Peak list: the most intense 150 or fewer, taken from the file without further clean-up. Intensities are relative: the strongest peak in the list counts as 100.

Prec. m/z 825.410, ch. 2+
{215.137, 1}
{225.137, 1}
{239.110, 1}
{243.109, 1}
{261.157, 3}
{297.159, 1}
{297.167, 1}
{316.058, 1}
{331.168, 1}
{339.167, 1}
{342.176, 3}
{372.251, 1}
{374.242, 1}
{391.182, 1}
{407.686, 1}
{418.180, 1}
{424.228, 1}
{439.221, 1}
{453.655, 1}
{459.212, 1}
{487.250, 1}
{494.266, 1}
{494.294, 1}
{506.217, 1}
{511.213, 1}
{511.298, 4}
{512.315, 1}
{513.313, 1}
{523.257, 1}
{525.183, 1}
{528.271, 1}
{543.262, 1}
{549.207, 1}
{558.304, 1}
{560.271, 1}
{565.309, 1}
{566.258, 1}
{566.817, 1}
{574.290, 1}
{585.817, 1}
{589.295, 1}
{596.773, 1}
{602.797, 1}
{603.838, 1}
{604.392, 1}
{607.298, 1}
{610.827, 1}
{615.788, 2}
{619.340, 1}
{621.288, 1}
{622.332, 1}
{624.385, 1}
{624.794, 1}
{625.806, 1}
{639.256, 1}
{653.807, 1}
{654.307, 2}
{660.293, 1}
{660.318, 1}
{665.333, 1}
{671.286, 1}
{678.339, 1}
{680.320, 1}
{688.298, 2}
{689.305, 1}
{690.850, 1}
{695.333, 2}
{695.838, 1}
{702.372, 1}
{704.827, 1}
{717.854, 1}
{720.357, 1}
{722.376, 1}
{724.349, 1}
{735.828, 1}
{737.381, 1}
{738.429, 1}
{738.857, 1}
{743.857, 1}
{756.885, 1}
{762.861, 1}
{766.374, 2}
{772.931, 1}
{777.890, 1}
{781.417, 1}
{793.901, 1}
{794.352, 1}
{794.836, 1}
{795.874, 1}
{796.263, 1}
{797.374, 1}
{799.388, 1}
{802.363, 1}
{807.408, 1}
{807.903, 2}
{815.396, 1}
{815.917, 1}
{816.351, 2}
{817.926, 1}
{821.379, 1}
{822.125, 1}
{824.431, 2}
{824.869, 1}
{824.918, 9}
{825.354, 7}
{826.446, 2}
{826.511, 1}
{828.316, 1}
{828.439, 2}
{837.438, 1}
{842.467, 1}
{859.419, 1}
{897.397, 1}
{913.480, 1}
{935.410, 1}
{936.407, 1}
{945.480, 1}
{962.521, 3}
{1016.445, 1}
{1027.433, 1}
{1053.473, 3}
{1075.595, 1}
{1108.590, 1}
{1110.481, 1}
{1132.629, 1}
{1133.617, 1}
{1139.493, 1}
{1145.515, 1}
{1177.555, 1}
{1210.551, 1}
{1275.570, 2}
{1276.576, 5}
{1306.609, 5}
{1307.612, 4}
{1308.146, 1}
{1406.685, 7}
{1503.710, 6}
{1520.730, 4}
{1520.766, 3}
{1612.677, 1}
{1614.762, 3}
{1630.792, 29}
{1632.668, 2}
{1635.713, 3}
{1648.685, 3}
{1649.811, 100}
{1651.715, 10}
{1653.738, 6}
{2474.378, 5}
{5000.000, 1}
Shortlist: {"ELC(cam)DGLHSNIHLNK": "probable, 90%"}
Modified residues: carbamidomethylation on C3
Theoretical neutral mass: 1648.7991 Da
Explained intensity: 41%
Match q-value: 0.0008
Peaks accounted for:
1649.811,precursor
1503.710,b13
1276.576,b11
511.298,y4
261.157,y2
962.521,y8
1520.766,y13
695.333,b12²⁺
688.298,b6
738.429,y6
695.838,b12²⁺+i
566.817,y10²⁺
689.305,b6+i
494.266,y4-NH3
1132.629,y10
374.242,y3
945.480,y8-NH3
558.304,y10-NH3²⁺
1075.595,y9
624.385,y5
215.137,a2

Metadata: In terms of species, the sample is from Adineta vaga. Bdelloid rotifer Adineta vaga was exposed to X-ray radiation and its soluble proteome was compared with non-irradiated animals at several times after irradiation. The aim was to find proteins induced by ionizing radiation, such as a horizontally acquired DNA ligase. Sample conditions: material: whole animal soluble protein extract. Enzyme used for proteolysis: trypsin. Instrument used: timsTOF Pro.